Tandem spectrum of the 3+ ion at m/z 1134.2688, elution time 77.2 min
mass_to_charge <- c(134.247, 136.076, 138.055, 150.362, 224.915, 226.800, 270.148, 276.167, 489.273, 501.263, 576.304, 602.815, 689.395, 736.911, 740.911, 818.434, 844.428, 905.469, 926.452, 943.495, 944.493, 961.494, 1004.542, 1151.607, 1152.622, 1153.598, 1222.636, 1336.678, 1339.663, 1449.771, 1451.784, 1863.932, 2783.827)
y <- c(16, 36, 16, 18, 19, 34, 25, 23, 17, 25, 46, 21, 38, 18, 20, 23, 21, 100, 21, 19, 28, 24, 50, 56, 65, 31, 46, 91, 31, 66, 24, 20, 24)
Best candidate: ISSVNPYTVLESSIYNAIINAFVSELSNVTR [fairly high]
Elemental formula: C152H242N38O50
Theoretical neutral mass: 3399.7562 Da
Intensity explained: 65%
Bonds covered: 13 of 30
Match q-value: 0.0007
Protein's organism: Olea europaea
Stretches of unproven order: I1-N5, P6-V9, L10-I18, N28-V29, T30-R31
Assignments: 276.167 = y2+; 489.273 = y4+; 576.304 = y5+; 689.395 = y6+; 818.434 = y7+; 905.469 = y8+; 1004.542 = y9+; 1151.607 = y10+; 1222.636 = y11+; 1336.678 = y12+; 1449.771 = y13+; 501.263 = b5+; 961.494 = b9+; 602.815 = y11-H2O++; 270.148 = b3-H2O+; 844.428 = b8-H2O+; 943.495 = b9-H2O+; 136.076 = Imm-Y

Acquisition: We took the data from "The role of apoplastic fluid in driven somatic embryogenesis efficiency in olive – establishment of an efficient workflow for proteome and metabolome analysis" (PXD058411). The sample was sourced from Olea europaea subsp. europaea. Proteins were subjected to digestion with trypsin. Acquisition instrument: Orbitrap Exploris 240.